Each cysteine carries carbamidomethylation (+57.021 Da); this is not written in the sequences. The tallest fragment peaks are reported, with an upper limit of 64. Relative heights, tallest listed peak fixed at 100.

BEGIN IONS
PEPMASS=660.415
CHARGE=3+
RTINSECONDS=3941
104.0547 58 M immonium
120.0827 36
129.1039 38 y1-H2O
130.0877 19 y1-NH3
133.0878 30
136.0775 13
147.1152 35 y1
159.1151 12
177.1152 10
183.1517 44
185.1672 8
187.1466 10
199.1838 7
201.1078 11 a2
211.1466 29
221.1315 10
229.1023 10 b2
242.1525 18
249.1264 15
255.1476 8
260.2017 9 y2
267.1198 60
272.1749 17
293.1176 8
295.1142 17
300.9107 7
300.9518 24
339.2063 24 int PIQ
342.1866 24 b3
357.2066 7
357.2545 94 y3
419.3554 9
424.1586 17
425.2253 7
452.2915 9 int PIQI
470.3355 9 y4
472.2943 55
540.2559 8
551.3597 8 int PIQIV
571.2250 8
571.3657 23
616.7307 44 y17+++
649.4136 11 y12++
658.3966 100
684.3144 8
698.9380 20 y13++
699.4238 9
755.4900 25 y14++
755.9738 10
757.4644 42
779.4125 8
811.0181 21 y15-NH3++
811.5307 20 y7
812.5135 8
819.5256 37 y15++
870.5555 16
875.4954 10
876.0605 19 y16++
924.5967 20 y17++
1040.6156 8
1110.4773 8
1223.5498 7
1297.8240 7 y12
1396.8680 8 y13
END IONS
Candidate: MPIQIVSTGLKDLLIPIK
Match probability: 0.99
PTMs: none
Molecular formula: C92H163N21O24S
Monoisotopic mass: 1978.1901 Da
Bonds covered: 11 of 17
Order not shown by the fragments: S7-K11, D12-L14

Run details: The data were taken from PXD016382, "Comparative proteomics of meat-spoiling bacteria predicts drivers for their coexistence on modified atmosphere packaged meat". Sample details: material: bacterial cells; medium: meat simulation medium; time: exponential growth phase. Enzymatic digestion was performed using trypsin. Spectra from Q Exactive HF-X, fragmentation method HCD.